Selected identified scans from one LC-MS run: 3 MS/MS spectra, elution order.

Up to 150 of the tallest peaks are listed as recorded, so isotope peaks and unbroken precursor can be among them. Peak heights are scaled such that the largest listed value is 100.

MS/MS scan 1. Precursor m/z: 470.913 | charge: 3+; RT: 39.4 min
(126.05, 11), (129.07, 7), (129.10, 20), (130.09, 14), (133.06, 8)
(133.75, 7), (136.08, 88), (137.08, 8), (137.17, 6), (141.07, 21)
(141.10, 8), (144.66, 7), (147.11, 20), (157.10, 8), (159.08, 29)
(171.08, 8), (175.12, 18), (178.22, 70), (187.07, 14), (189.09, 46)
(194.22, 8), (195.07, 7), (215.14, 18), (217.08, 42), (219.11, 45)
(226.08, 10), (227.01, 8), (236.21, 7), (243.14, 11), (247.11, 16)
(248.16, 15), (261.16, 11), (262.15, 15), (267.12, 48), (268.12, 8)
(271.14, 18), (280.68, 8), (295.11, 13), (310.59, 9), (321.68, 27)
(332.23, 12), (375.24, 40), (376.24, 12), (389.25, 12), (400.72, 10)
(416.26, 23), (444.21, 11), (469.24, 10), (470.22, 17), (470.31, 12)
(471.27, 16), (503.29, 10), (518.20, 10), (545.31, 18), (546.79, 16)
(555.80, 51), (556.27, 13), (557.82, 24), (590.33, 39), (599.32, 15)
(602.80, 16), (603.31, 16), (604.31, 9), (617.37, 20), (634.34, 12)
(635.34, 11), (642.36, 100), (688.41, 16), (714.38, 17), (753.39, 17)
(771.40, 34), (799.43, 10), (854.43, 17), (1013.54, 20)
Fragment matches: 147.11 y(1) +K, 261.16 y(2) +N, 503.29 y(3) +K[+114.0429], 590.33 y(4) +S, 753.39 y(5) +Y, 854.43 y(6) +T, 243.14 b(2) +IE, 444.21 b(4) +NS, 129.10 y(1)-H2O, 130.09 y(1)-NH3, 215.14 a(2), 136.08 imm. Y, 137.08 imm. Y iso1
Top hit: IENSLTYSK[+114.0429]NK
Est. probability: 0.99
Lower-ranked matches: none
Explained intensity: 20%; Bonds covered: 8 of 10; Protein: ELMO domain-containing protein 2 (ELMOD2, Q8IZ81)

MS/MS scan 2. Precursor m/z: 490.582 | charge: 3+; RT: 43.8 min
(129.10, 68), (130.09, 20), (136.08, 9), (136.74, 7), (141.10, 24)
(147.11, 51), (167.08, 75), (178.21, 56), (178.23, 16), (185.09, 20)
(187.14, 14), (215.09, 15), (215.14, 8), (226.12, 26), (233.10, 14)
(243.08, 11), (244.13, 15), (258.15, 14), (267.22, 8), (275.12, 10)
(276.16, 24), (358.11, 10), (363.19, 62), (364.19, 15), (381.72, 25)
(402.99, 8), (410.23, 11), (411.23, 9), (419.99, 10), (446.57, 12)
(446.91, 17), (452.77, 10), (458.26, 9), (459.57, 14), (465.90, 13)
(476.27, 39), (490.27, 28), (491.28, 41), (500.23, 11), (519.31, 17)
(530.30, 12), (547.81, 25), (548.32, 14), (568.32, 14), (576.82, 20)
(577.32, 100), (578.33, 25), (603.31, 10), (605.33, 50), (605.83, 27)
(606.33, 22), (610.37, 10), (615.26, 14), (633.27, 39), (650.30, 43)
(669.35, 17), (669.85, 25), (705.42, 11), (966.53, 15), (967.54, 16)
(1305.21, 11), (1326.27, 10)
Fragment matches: 147.11 y(1) +K, 276.16 y(2) +E, 363.19 y(3) +S, 476.27 y(4) +L, 577.32 y(5) +T, 410.23 y(6)++ +K[+114.0429], 966.53 y(7) +F, 547.81 y(8)++ +K, 605.33 y(9)++ +D, 129.10 y(1)-H2O, 130.09 y(1)-NH3, 258.15 y(2)-H2O, 458.26 y(4)-H2O, 358.11 b(3)-H2O, 633.27 b(5)-H2O, 233.10 a(2), 187.14 int(TL-CO), 215.14 int(TL), 244.13 int(DK), 364.19 y(3) iso1, 548.32 y(8)++ iso1, 578.33 y(5) iso1, 605.83 y(9)++ iso1, 606.33 y(9)++ iso2, 967.54 y(7) iso1
Top hit: EMDKFK[+114.0429]TLSEK
Est. probability: 0.98
Lower-ranked matches: none
Explained intensity: 51%; Bonds covered: 9 of 10; Protein: DNA-dependent protein kinase catalytic subunit (PRKDC, P78527)

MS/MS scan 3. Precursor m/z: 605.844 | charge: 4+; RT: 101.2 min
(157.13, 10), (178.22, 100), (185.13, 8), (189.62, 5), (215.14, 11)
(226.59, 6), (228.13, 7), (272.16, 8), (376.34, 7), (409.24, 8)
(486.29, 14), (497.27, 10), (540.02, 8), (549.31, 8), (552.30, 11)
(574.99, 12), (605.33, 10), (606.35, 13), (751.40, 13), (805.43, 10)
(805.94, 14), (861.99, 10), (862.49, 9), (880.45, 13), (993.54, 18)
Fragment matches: 486.29 y(4), 751.40 y(7) +GAH, 880.45 y(8) +E, 993.54 y(9) +L, 497.27 y(9)++, 805.43 y(13)++, 861.99 y(14)++ +L, 574.99 y(14)+++, 552.30 y(10)-H2O++, 409.24 b(4)-H2O, 215.14 a(2), 157.13 int(LA-CO), 185.13 int(LA), 272.16 int(ALS), 805.94 y(13)++ iso1, 862.49 y(14)++ iso1
Top hit: ELALSALLK[+114.0429]FVQLEGAHPLEK
Est. probability: 0.90
Lower-ranked matches: none
Explained intensity: 52%; Bonds covered: 6 of 20; Protein: Nucleolar complex protein 4 homolog (NOC4L, Q9BVI4)

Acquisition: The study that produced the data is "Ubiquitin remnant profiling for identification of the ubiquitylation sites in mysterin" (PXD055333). The sample originates from Homo sapiens. The sample: strain: HEK293T; material: cells; genotype: mysterin RING finger mutant (H4014N) overexpression; extract: K-ε-GG ubiquitin remnant peptide enrichment. Enzyme: trypsin. Run on Orbitrap Fusion Lumos, fragmented with HCD.